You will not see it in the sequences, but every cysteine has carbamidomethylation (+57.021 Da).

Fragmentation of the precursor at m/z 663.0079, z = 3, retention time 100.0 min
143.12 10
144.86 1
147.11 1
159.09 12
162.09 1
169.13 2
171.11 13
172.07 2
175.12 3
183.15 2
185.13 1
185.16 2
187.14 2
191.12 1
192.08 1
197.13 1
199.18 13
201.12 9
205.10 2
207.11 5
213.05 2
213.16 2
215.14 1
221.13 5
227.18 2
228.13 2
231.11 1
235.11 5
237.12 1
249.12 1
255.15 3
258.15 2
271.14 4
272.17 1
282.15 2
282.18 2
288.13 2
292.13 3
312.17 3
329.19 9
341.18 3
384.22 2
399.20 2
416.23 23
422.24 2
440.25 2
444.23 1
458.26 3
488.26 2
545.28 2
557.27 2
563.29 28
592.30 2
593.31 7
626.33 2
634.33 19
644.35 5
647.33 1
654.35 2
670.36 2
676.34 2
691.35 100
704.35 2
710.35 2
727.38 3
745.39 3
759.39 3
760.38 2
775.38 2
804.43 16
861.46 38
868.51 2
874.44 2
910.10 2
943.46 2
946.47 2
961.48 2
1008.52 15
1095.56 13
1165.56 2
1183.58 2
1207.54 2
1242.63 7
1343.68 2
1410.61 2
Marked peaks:
143.12,a(2)+
159.09,W immonium
171.11,b(2)+
175.12,y(1)+
201.12,internal-SL
205.10,internal-FG
207.11,internal-FS-CO
221.13,internal-TF-CO
228.13,internal-GLG
231.11,internal-TF-H2O
235.11,internal-FS
249.12,internal-TF
255.15,y(2)-NH3+
258.15,b(3)+
272.17,y(2)+
282.15,y(5)++
288.13,internal-WT
292.13,internal-SFG
312.17,y(3)-NH3+
329.19,y(3)+
399.20,y(4)-NH3+
416.23,y(4)+
440.25,b(5)-H2O+
458.26,b(5)+
545.28,y(5)-H2O+
563.29,y(5)+
626.33,b(6)-H2O+
634.33,y(6)+
644.35,b(6)+
691.35,y(7)+
727.38,b(7)-H2O+
745.39,b(7)+
804.43,y(8)+
861.46,y(9)+
874.44,b(8)-H2O+
961.48,b(9)-H2O+
1008.52,y(10)+
1095.56,y(11)+
1165.56,b(11)-H2O+
1183.58,b(11)+
1242.63,y(12)+
1343.68,y(13)+
Likeliest peptide: VASSLWTFSFGLGAFSGPR
How sure: 99%
Error: +1.0 ppm
Share of listed intensity explained: 80%
Cleavages seen: 16 of 18
Species: Homo sapiens
Order taken from the database: V1-A2, S4-L5

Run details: The sample analysed here came from Homo sapiens. Experimental condition: material: lung tissue; clinical group: adjacent non-malignant lung tissue; method: nanoLC-MS/MS, Q Exactive Plus, data-dependent, label-free. The peptides result from digestion with trypsin. Ions fragmented via HCD.